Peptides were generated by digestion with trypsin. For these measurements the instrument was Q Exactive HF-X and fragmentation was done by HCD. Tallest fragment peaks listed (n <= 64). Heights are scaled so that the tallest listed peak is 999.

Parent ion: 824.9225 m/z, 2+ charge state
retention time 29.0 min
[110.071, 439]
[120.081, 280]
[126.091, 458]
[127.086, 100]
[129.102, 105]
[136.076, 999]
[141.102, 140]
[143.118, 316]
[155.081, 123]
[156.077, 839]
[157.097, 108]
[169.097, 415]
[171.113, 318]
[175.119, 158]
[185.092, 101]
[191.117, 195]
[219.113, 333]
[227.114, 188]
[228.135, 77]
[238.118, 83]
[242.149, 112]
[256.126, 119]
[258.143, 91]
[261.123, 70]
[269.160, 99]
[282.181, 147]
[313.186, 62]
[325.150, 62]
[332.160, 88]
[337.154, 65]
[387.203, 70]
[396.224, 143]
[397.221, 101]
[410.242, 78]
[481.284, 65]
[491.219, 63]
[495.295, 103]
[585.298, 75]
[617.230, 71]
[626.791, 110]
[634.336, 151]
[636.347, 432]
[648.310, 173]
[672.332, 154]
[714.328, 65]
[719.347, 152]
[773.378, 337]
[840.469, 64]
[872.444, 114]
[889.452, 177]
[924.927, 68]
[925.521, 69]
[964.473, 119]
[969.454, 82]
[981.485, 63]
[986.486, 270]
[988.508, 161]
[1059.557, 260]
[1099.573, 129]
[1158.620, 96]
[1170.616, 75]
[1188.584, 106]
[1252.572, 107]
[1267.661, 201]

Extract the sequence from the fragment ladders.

Charge 2+ and m/z 824.9225 put the neutral mass of the precursor at 1647.830 Da.

Start at 19.018 (water plus a proton) and follow the y series from the C-terminus:
y1 156.077: +137.059 = H
y2 269.160: +113.083 = L/I
y? 585.298: +316.138 = possibly C(+57.02) + R (order not shown)
y? 672.332: +87.034 = S
y? 773.378: +101.046 = T
y? 872.444: +99.066 = V
y? 986.486: +114.042 = N
y? 1099.573: +113.087 = L/I
y? 1170.616: +71.043 = A
y? 1267.661: +97.045 = P
MH+ exceeds the last y ion by 381.18, corresponding to a gap of unknown composition

That gives [381.18 Da]PALNVTS[316.138 Da]LH; these steps do not settle the rest. L = Leu or Ile.

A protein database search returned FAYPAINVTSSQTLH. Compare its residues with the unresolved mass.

FAY weighs 381.169, for the gap of 381.18.
SQT weighs 316.138, for the gap of 316.138.
Peptide mass: 1647.826 Da (calculated).

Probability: 0.99
Peaks accounted for: 110.07 = H immonium | 120.08 = F immonium | 136.08 = Y immonium | 141.10 = internal PA-CO | 156.08 = y1 | 169.10 = internal PA | 191.12 = a2 | 219.11 = b2 | 228.14 = internal IN | 261.12 = internal YP | 269.16 = y2 | 282.18 = internal PAI | 332.16 = internal AYP | 396.22 = internal PAIN | 495.30 = internal PAINV | 585.30 = y5 | 634.34 = y12++ | 672.33 = y6 | 773.38 = y7 | 872.44 = y8 | 969.45 = y9-NH3 | 986.49 = y9 | 1099.57 = y10 | 1170.62 = y11 | 1267.66 = y12